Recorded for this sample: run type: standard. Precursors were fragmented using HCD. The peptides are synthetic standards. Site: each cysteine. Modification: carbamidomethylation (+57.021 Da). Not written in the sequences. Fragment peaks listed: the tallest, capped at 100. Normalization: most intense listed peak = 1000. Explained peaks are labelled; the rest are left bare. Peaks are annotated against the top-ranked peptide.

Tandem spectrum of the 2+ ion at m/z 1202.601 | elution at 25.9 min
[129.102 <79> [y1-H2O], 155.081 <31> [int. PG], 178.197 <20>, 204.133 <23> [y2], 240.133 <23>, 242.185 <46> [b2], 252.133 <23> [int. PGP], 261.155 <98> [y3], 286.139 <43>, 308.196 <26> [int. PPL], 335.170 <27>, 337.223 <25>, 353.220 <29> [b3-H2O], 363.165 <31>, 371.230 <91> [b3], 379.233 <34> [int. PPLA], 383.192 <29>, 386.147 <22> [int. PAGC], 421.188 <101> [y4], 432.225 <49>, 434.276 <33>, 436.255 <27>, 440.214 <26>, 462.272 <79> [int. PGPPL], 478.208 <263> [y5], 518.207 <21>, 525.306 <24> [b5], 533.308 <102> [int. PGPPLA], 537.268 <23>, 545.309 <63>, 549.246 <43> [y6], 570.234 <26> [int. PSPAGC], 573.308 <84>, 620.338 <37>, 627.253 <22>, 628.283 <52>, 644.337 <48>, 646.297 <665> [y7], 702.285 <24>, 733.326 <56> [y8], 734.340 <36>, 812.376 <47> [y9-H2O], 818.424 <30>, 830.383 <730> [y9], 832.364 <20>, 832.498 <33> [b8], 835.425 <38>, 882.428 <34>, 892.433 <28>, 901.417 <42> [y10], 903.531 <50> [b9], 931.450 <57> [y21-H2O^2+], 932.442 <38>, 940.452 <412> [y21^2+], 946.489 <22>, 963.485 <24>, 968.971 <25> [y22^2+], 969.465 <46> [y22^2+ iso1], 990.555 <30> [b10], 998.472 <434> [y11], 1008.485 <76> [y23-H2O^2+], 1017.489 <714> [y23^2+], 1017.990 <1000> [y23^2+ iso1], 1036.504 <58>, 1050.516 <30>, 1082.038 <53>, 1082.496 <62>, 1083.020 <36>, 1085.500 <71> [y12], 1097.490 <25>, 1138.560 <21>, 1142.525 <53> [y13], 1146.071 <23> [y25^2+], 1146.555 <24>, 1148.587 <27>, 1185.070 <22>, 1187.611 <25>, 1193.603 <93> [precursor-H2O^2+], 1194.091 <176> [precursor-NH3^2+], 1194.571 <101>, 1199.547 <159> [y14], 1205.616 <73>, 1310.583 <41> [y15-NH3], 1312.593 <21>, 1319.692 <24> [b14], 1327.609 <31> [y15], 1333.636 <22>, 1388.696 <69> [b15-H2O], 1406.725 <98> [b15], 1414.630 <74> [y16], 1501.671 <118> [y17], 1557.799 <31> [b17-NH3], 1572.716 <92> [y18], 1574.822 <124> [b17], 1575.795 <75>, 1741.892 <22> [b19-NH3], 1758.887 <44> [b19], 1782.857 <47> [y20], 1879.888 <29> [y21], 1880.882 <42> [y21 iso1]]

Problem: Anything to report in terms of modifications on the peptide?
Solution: No.

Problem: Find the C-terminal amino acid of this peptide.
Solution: Residue: lysine (K).

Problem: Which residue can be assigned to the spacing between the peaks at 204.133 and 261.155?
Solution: A residue mass of 57.021, that of glycine (G), matches the observed gap of 57.022.

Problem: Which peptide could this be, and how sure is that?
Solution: {"LKEPGPPLASSQGGSPAPSPAGCGGK": "99%"}